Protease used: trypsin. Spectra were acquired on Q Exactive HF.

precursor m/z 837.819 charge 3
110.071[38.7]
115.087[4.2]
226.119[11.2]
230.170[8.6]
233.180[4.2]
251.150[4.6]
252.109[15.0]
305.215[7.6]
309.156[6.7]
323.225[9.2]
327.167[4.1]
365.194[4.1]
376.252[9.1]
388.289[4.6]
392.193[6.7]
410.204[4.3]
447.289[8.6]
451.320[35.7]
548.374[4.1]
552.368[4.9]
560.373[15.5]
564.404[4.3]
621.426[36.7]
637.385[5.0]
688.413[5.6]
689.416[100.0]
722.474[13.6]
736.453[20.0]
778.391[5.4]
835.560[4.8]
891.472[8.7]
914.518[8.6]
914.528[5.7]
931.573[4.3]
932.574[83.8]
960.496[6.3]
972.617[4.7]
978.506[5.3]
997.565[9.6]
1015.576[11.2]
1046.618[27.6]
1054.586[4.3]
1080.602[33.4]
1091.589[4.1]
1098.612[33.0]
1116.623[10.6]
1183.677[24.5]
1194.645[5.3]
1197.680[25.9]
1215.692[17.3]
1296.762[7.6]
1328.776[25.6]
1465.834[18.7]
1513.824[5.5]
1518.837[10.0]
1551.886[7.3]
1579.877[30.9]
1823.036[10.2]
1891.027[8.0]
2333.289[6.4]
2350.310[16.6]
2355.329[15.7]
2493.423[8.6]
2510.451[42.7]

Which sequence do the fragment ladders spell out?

Precursor: m/z 837.819; charge: 3+; neutral mass: 2510.435 Da.

y fragments, read from the C-terminus, starting with one water and one proton (19.018):
y1 451.320: +432.302 = K(+304.21)
y2 564.404: +113.084 = L/I
y3 621.426: +57.022 = G
y4 736.453: +115.027 = D
y6 932.574: +196.121 = a gap that could be P + V
y7 1046.618: +114.044 = N
y8 1183.677: +137.059 = H
y9 1296.762: +113.085 = L/I
y? 1823.036: +526.274 = unidentified residues
Remainder from the last y ion to MH+: 688.41 = unidentified residues

b series, read from the N-terminus, starting from a proton (1.007):
b1 376.252: +375.245 = A with the terminal +304.21
b2 447.289: +71.037 = A
b3 560.373: +113.084 = L/I
b4 689.416: +129.043 = E
b6 914.528: +225.112 = a gap that could be P + Q
b7 1015.576: +101.048 = T
b8 1116.623: +101.047 = T
b9 1215.692: +99.069 = V
b10 1328.776: +113.084 = L/I
b11 1465.834: +137.058 = H
b12 1579.877: +114.043 = N
b? 1891.027: +311.150 = unidentified residues
The whole peptide (MH+ - H2O) lies 602.40 above the last b ion, matching unidentified residues

So far the sequence reads [TMTpro]-AALE[225.112]TTVLHN[196.121]DGLK[TMTpro], with masses in place of the unread parts. Mass does not tell L from I, so L stands for either.

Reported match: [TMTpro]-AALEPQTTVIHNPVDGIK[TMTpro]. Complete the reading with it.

PQ weighs 225.111, for the gap of 225.112.
PV weighs 196.121, for the gap of 196.121.
Total: 2510.435 Da calculated, 2510.435 Da from the precursor.

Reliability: 99%
Fragment matches:
451.320 y1
564.404 y2
621.426 y3
736.453 y4
932.574 y6
1046.618 y7
1183.677 y8
1296.762 y9
1823.036 y14
376.252 b1
447.289 b2
560.373 b3
689.416 b4
914.528 b6
1015.576 b7
1116.623 b8
1215.692 b9
1328.776 b10
1465.834 b11
1579.877 b12
1891.027 b15
997.565 b7-H2O
1098.612 b8-H2O
1197.680 b9-H2O
1551.886 a12
226.119 int(PQ)
251.150 int(IH)
252.109 int(HN)
309.156 int(PQT-H2O)
327.167 int(PQT)
365.194 int(IHN)
110.071 Imm-H
305.215 intact tag